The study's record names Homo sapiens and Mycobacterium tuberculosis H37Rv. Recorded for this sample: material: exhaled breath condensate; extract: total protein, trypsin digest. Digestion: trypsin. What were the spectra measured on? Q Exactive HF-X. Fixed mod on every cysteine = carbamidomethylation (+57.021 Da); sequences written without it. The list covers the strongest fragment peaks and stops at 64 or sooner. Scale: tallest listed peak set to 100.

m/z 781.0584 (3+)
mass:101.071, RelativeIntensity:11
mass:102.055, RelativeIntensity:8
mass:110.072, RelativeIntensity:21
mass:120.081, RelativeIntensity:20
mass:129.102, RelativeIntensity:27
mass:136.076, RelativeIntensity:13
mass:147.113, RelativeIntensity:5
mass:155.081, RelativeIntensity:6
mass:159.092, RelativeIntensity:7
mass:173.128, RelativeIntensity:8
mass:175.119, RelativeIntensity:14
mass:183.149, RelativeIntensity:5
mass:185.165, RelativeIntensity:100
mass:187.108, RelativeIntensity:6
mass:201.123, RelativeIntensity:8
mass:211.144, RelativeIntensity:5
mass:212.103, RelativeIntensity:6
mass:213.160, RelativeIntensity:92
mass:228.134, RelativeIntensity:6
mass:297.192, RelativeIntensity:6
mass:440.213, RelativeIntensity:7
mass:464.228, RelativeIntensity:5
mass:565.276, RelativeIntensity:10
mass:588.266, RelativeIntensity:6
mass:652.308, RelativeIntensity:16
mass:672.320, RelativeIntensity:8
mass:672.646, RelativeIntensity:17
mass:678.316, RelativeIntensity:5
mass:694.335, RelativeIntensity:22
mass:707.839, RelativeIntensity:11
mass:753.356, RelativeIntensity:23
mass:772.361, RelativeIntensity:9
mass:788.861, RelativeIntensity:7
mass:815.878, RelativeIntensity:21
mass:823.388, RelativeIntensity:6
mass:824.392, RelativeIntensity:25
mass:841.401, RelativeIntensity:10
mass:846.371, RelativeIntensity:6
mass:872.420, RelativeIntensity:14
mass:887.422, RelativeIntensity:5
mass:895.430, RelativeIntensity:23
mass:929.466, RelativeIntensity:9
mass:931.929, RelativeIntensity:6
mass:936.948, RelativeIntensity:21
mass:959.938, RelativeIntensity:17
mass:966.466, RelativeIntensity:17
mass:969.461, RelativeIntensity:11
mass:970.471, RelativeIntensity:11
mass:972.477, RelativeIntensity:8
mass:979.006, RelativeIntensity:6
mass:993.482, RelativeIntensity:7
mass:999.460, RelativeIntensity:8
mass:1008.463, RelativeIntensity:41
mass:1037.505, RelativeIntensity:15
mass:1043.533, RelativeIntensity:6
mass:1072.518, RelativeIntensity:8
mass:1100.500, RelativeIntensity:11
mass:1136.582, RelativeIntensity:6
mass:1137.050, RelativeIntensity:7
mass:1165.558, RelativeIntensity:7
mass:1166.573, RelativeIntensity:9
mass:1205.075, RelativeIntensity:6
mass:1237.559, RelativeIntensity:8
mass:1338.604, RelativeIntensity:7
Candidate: LVLPGGIDTHTHMQFPFMGSR
Certainty: almost certain
Theoretical neutral mass: 2340.1507 Da | Precursor mass error: +1.1 ppm | Bond coverage: 12 of 20 | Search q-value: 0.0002 | From protein: Dihydropyrimidinase (DPYS, Q14117) | Organism: Homo sapiens | Observed mass: 2340.153 Da | Residues whose order the peaks leave open: L1-V2, G5-I7, T9-H10, P16-S20
Annotation: 175.119 [y1+] | 694.335 [y6+] | 841.401 [y7+] | 969.461 [y8+] | 1100.500 [y9+] | 1237.559 [y10+] | 1338.604 [y11+] | 788.861 [y13++] | 846.371 [y14++] | 959.938 [y17++] | 1008.463 [y18++] | 672.646 [y18+++] | 213.160 [b2+] | 823.388 [y7-H2O+] | 999.460 [y18-H2O++] | 185.165 [a2+] | 155.081 [internal PG] | 183.149 [internal LP-CO] | 211.144 [internal LP] | 212.103 [internal PGG] | 228.134 [internal GGI] | 440.213 [internal PGGID] | 101.071 [imm Q] | 110.072 [imm H] | 120.081 [imm F] | 970.471 [y8+ isotope]